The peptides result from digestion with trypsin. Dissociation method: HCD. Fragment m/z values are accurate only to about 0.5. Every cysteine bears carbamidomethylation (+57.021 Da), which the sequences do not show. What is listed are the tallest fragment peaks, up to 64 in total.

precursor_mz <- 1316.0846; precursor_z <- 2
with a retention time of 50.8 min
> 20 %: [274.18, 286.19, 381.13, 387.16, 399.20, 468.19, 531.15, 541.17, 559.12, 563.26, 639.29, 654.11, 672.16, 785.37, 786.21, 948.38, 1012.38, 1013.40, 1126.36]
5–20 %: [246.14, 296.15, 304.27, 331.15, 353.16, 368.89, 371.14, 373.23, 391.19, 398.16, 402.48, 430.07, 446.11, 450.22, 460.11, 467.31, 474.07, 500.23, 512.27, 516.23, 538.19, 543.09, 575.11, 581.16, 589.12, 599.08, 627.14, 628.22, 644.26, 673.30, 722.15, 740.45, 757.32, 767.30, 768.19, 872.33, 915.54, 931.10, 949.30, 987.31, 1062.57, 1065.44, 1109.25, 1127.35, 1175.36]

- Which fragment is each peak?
  y2 +ER at 304.27, y3 +S at 391.19, y4 +M[+15.9949] at 538.19, y5 +T at 639.29, y6 +F at 786.21, y8 +PE at 1012.38, y9 +N at 1126.36, b3 +EGV at 286.19, b4 +L at 399.20, b5 +C at 559.12, b6 +L at 672.16, b7 +L at 785.37, b8 +S at 872.33, b9 +D at 987.31, b11 +ST at 1175.36, y3-18 at 373.23, b4-18 at 381.13, b5-18 at 541.17, b6-18 at 654.11, b7-18 at 767.30, a4 at 371.14, a5 at 531.15, a6 at 644.26, a7 at 757.32, b6 isotope at 673.30, y8 isotope at 1013.40, y9 isotope at 1127.35

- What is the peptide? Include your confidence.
    EGVLCLLSDSTNSENPEFTM[+15.9949]SER (0.99)

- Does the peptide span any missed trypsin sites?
  The peptide contains none.

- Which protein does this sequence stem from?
  Ribonuclease J1 (rnjA, Q45493), residues 187 to 209.

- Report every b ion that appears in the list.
  b3, b4, b5, b6, b7, b8, b9 and b11.

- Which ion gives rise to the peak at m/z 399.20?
  The ion observed at m/z 399.20 is b4. It represents the first 4 residues (EGVL), charge 1+.